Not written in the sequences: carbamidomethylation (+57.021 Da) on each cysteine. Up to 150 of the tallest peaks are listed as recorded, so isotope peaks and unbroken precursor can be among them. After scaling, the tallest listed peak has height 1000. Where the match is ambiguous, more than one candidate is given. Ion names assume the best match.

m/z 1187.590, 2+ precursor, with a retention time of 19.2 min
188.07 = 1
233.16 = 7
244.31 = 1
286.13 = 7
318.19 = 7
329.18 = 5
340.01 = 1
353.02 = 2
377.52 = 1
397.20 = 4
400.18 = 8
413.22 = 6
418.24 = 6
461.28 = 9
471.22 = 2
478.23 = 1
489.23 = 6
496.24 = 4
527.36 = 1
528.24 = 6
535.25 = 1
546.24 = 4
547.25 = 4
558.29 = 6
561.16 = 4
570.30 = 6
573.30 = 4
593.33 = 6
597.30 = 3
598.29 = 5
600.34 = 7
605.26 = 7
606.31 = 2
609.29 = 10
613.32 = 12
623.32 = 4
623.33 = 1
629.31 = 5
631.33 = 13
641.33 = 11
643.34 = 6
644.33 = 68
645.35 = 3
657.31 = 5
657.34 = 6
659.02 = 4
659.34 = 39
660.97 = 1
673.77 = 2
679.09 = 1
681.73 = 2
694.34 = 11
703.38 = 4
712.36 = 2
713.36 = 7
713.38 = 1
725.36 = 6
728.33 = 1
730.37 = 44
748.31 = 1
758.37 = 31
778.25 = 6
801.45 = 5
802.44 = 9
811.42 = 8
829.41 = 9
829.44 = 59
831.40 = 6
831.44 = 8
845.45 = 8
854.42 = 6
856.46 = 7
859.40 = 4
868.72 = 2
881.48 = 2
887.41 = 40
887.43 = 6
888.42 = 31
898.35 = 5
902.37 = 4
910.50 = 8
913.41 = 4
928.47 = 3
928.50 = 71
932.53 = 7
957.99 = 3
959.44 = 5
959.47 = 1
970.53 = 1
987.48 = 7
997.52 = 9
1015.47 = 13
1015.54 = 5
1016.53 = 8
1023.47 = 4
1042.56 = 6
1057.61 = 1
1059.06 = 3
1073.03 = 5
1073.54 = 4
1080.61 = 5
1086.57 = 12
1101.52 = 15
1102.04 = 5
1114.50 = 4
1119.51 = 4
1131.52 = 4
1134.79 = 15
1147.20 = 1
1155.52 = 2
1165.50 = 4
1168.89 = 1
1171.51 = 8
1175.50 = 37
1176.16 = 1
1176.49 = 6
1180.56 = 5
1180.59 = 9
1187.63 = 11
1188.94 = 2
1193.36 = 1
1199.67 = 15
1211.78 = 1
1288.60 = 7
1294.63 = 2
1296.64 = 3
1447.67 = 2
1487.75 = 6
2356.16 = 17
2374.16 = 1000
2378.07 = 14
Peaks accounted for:
* 418.24 = y4
* 644.33 = y6 +PE
* 758.37 = y7 +N
* 887.41 = y8 +E
* 1015.47 = y10 +GA
* 1175.50 = y11 +C
* 1288.60 = y12 +I
* 1073.03 = y22²⁺
* 1101.52 = y23²⁺ +G
* 489.23 = b6
* 546.24 = b7 +G
* 659.34 = b8 +I
* 730.37 = b9 +A
* 829.44 = b10 +V
* 928.50 = b11 +V
* 1015.54 = b12 +S
* 1086.57 = b13 +A
* 1199.67 = b14 +I
* 1487.75 = b17 +CGA
* 471.22 = b6-H2O
* 528.24 = b7-H2O
* 641.33 = b8-H2O
* 712.36 = b9-H2O
* 811.42 = b10-H2O
* 910.50 = b11-H2O
* 997.52 = b12-H2O
* 631.33 = a8
* 2374.16 = precursor
* 329.18 = internal ASGI
* 888.42 = y8+i
* 1073.54 = y22²⁺+i
* 1176.49 = y11+i
What it could be:
  ATGTASGIAVVSAICGAENPETAAR (0.90)
Calculated monoisotopic mass: 2373.1594 Da
Intensity explained: 77%
Bond coverage: 16 of 24
Source protein: Thiamine-phosphate synthase (thiE, B2UP54)
Protein positions: 177-201
Precursor neutral mass: 2373.165 Da
Residues the ladder does not order: A1-T2, T4-S6, G16-A17, P20-E21, T22-R25

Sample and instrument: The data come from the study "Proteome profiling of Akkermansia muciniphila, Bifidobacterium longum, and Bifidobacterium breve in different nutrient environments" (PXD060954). Sample organism: Akkermansia muciniphila ATCC BAA-835. Sample details: strain: ATCC BAA-835; treatment: monoculture; medium: BHI base medium; material: cell pellet; time: 24 h. The protease used was trypsin. Instrument | timsTOF Pro.